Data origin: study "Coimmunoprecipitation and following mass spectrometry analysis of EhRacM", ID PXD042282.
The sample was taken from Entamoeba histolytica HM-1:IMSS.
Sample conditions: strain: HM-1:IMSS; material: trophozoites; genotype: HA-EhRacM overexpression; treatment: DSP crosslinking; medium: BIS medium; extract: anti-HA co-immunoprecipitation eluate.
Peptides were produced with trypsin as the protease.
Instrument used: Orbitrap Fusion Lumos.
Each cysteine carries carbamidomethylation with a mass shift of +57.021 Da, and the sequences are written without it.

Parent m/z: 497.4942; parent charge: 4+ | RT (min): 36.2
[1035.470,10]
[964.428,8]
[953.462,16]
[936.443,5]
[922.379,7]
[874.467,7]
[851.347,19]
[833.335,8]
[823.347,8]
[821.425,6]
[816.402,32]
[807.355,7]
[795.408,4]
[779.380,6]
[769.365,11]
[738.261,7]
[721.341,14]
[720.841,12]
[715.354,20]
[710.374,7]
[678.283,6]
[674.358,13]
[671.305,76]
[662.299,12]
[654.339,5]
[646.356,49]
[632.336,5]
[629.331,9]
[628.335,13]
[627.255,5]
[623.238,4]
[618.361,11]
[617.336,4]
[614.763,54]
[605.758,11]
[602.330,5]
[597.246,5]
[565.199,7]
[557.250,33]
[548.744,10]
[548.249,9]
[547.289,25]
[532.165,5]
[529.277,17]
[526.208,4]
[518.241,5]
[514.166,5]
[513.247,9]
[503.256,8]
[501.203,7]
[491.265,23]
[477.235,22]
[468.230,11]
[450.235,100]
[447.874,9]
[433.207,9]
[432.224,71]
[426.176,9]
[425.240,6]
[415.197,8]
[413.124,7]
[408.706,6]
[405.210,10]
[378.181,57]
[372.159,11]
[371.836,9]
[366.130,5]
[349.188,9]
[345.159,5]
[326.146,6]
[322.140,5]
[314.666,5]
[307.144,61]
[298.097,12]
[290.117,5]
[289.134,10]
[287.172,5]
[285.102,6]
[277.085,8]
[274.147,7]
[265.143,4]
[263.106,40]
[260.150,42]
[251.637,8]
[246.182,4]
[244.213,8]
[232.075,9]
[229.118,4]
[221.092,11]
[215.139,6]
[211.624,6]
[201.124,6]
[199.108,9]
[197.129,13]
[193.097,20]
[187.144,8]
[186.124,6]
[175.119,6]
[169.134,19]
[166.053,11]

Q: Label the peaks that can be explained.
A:
307.144: y2
378.181: y3
491.265: y4
314.666: y5++
715.354: y6
816.402: y7
408.706: y7++
953.462: y8
477.235: y8++
557.250: y9++
371.836: y9+++
614.763: y10++
671.305: y11++
447.874: y11+++
720.841: y12++
769.365: y13++
513.247: y13+++
186.124: b2
349.188: b3
450.235: b4
547.289: b5
274.147: b5++
646.356: b6
874.467: b8
289.134: y2-H2O
290.117: y2-NH3
936.443: y8-NH3
468.230: y8-H2O++
548.249: y9-H2O++
605.758: y10-H2O++
662.299: y11-H2O++
432.224: b4-H2O
433.207: b4-NH3
529.277: b5-H2O
265.143: b5-H2O++
629.331: b6-NH3
618.361: a6
169.134: int. PV-CO
193.097: int. GY-CO
197.129: int. PV
199.108: int. TP
201.124: int. LD-CO
221.092: int. GY
229.118: int. LD
232.075: int. AC
298.097: int. CH
322.140: int. GYT
326.146: int. HTS
345.159: int. IAC
413.124: int. DCH
425.240: int. PVLD
526.208: int. LDCH
721.341: y12++ isotope

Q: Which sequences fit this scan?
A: KGYTPVLDCHTSHIACK
Confidence: near certain

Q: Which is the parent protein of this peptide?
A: Elongation factor 1-alpha (EHI_011210, P31018), residues 341 to 357 (other genes whose proteins hold it: 1).

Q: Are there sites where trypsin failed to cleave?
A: 1, after K1.

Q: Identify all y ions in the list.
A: y2, y3, y4, y5, y6, y7, y8, y9, y10, y11, y12 and y13.